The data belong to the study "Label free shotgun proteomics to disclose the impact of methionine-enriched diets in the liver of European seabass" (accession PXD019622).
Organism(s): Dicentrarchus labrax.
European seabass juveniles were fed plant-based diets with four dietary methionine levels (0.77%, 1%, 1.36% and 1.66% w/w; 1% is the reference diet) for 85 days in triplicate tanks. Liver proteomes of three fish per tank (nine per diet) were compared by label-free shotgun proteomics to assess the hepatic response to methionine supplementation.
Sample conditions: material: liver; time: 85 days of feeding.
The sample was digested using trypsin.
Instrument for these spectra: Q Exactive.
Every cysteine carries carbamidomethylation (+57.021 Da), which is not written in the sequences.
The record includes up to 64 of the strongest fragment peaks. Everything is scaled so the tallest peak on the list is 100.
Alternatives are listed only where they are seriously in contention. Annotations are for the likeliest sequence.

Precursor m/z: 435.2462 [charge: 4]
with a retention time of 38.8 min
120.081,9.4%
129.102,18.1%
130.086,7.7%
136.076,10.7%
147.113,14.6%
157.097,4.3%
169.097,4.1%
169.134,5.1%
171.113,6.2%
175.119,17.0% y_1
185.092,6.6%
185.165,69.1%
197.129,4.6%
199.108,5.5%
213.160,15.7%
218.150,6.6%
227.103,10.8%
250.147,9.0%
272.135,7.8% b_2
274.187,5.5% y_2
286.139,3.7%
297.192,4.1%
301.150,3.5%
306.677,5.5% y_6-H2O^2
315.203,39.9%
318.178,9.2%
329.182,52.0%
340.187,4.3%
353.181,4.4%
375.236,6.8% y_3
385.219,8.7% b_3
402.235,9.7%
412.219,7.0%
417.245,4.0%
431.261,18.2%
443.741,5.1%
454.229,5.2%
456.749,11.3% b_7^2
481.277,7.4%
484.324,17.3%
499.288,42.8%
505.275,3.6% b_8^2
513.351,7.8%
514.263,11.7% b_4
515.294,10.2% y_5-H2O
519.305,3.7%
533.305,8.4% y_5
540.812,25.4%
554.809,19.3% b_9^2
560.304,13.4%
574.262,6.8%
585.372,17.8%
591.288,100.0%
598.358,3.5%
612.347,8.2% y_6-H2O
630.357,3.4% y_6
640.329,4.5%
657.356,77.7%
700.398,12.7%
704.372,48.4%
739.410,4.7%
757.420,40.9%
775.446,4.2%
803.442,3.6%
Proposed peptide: RDLEIERPVPGTTVR
Confidence: 90%
Calculated monoisotopic mass: 1736.9533 Da | Mass error: +1.4 ppm | Protein's organism: Dicentrarchus labrax | Order not fixed by the main ion series: R1-D2, I5-R7, G11-T12
Probably co-isolated: VIPELNGK [z=2] - y_1 147.113, b_2 213.160, y_3 318.178, y_4 431.261, y_5 560.304, y_6 657.356